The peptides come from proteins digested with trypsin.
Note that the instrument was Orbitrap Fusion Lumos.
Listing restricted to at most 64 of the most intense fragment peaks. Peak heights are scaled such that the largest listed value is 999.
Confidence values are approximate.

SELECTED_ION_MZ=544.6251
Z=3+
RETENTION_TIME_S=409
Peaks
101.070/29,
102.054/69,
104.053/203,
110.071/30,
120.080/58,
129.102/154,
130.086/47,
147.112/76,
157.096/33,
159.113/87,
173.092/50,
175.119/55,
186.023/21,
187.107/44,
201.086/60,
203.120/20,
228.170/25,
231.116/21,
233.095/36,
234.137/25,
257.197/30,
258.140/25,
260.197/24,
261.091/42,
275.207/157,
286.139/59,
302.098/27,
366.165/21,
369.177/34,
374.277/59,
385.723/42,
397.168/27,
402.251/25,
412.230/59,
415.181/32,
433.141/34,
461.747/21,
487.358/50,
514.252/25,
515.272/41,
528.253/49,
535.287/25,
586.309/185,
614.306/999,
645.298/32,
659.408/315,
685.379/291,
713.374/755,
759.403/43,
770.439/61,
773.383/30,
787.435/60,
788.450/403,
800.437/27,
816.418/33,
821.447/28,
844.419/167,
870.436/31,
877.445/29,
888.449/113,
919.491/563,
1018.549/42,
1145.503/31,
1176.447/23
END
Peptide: RPASMAVMEGDLVKK (confident)
Modified residues: none; Chemical formula: C69H122N20O21S2; Theoretical neutral mass: 1630.8535 Da; Matched intensity: 80%; Cleavages seen: 9 of 14; Precursor neutral mass: 1630.853 Da
Annotated peaks: 102.054 imm E | 104.053 imm M | 129.102 y1-18 | 130.086 y1-17 | 147.112 y1 | 203.120 int(VM-28) | 228.170 int(VK) | 231.116 int(VM) | 233.095 int(ME-28) | 257.197 y2-18 | 261.091 int(ME) | 275.207 y2 | 286.139 int(GDL) | 302.098 int(EGD) | 374.277 y3 | 385.723 y7-18(2+) | 412.230 b4 | 415.181 int(EGDL) | 487.358 y4 | 586.309 a6 | 614.306 b6 | 659.408 y6 | 685.379 a7 | 713.374 b7 | 770.439 y7-18 | 788.450 y7 | 816.418 a8 | 844.419 b8 | 919.491 y8 | 1018.549 y9 | 1145.503 b11